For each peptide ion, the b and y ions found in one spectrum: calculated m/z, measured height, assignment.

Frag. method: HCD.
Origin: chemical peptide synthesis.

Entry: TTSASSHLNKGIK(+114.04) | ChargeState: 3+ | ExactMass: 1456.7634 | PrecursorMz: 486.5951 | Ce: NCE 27
|| peak_mz || Abundance || label ||
|| 203.103 || 18 || b2 ||
|| 261.156 || 12 || y1 ||
|| 374.240 || 2 || y2 ||
|| 431.261 || 3 || y3 ||
|| 462.275 || 2 || y7 2+ ||
|| 505.791 || 3 || y8 2+ ||
|| 549.307 || 7 || y9 2+ ||
|| 559.356 || 1 || y4 ||
|| 584.825 || 11 || y10 2+ ||
|| 628.341 || 100 || y11 2+ ||
|| 673.399 || 6 || y5 ||
|| 678.865 || 18 || y12 2+ ||
|| 786.483 || 5 || y6 ||
|| 923.542 || 1 || y7 ||
|| 1097.606 || 1 || y9 ||

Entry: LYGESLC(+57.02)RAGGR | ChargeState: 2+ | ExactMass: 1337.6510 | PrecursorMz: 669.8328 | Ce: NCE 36
|| peak_mz || Abundance || label ||
|| 175.119 || 100 || y1 ||
|| 232.140 || 9 || y2 ||
|| 277.155 || 48 || b2 ||
|| 289.162 || 17 || y3 ||
|| 334.176 || 16 || b3 ||
|| 360.199 || 55 || y4 ||
|| 438.727 || 98 || y8 2+ ||
|| 531.759 || 55 || y10 2+ ||
|| 613.291 || 59 || y11 2+ ||
|| 1062.511 || 11 || y10 ||
|| 1164.547 || 14 || b11 ||

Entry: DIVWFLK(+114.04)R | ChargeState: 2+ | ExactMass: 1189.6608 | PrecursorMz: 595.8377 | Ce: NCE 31
|| peak_mz || Abundance || label ||
|| 175.119 || 8 || y1 ||
|| 229.118 || 53 || b2 ||
|| 328.187 || 16 || b3 ||
|| 339.208 || 1 || y4 2+ ||
|| 417.257 || 8 || y2 ||
|| 432.248 || 6 || y5 2+ ||
|| 481.782 || 3 || y6 2+ ||
|| 514.266 || 4 || b4 ||
|| 530.341 || 21 || y3 ||
|| 661.334 || 1 || b5 ||
|| 677.409 || 67 || y4 ||
|| 863.489 || 100 || y5 ||
|| 962.557 || 33 || y6 ||

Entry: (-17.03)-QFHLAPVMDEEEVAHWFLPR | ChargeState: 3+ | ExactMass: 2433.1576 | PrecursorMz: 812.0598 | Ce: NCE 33
|| peak_mz || Abundance || label ||
|| 175.119 || 4 || y1 ||
|| 272.172 || 21 || y2 ||
|| 385.256 || 11 || y3 ||
|| 396.167 || 100 || b3 ||
|| 428.235 || 10 || y6 2+ ||
|| 463.753 || 3 || y7 2+ ||
|| 509.251 || 54 || b4 ||
|| 513.288 || 2 || y8 2+ ||
|| 532.324 || 18 || y4 ||
|| 577.809 || 2 || y9 2+ ||
|| 580.288 || 42 || b5 ||
|| 642.330 || 2 || y10 2+ ||
|| 677.341 || 2 || b6 ||
|| 706.852 || 4 || y11 2+ ||
|| 718.404 || 32 || y5 ||
|| 764.365 || 4 || y12 2+ ||
|| 776.409 || 6 || b7 ||
|| 829.885 || 11 || y13 2+ ||
|| 855.462 || 24 || y6 ||
|| 858.888 || 1 || b15 2+ ||
|| 879.419 || 4 || y14 2+ ||
|| 907.449 || 3 || b8 ||
|| 926.500 || 26 || y7 ||
|| 927.946 || 38 || y15 2+ ||
|| 963.464 || 16 || y16 2+ ||
|| 1020.006 || 3 || y17 2+ ||
|| 1022.476 || 4 || b9 ||
|| 1025.568 || 10 || y8 ||
|| 1151.519 || 4 || b10 ||
|| 1154.611 || 7 || y9 ||
|| 1280.562 || 2 || b11 ||
|| 1283.653 || 5 || y10 ||
|| 1409.604 || 4 || b12 ||
|| 1412.696 || 4 || y11 ||
|| 1508.673 || 1 || b13 ||
|| 1527.723 || 5 || y12 ||
|| 1579.710 || 2 || b14 ||
|| 1658.763 || 5 || y13 ||

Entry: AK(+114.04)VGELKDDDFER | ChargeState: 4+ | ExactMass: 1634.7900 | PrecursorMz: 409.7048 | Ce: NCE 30
|| peak_mz || Abundance || label ||
|| 157.595 || 2 || b2 2+ ||
|| 175.119 || 32 || y1 ||
|| 226.119 || 11 || y3 2+ ||
|| 235.640 || 1 || b4 2+ ||
|| 304.162 || 46 || y2 ||
|| 314.182 || 35 || b2 ||
|| 413.251 || 6 || b3 ||
|| 451.230 || 46 || y3 ||
|| 462.707 || 44 || y7 2+ ||
|| 478.264 || 2 || b8 2+ ||
|| 519.249 || 43 || y8 2+ ||
|| 566.257 || 22 || y4 ||
|| 583.770 || 7 || y9 2+ ||
|| 593.291 || 3 || b10 2+ ||
|| 612.281 || 100 || y10 2+ ||
|| 661.815 || 28 || y11 2+ ||
|| 681.284 || 26 || y5 ||
|| 712.399 || 2 || b6 ||
|| 796.311 || 92 || y6 ||
|| 924.406 || 38 || y7 ||
|| 1037.490 || 8 || y8 ||

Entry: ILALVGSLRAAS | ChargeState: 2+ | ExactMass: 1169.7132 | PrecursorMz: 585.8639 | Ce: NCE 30
|| peak_mz || Abundance || label ||
|| 106.050 || 5 || y1 ||
|| 177.087 || 2 || y2 ||
|| 227.175 || 57 || b2 ||
|| 298.213 || 76 || b3 ||
|| 404.225 || 5 || y4 ||
|| 411.297 || 17 || b4 ||
|| 462.305 || 2 || b9 2+ ||
|| 497.824 || 2 || b10 2+ ||
|| 510.365 || 4 || b5 ||
|| 517.309 || 4 || y5 ||
|| 604.341 || 12 || y6 ||
|| 661.363 || 100 || y7 ||
|| 760.431 || 72 || y8 ||
|| 873.515 || 28 || y9 ||
|| 944.552 || 85 || y10 ||
|| 1057.636 || 5 || y11 ||

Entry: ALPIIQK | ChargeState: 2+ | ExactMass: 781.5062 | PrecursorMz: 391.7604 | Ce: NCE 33
|| peak_mz || Abundance || label ||
|| 147.113 || 36 || y1 ||
|| 185.128 || 21 || b2 ||
|| 275.171 || 37 || y2 ||
|| 282.181 || 5 || b3 ||
|| 299.700 || 81 || y5 2+ ||
|| 388.255 || 67 || y3 ||
|| 501.340 || 54 || y4 ||
|| 598.392 || 100 || y5 ||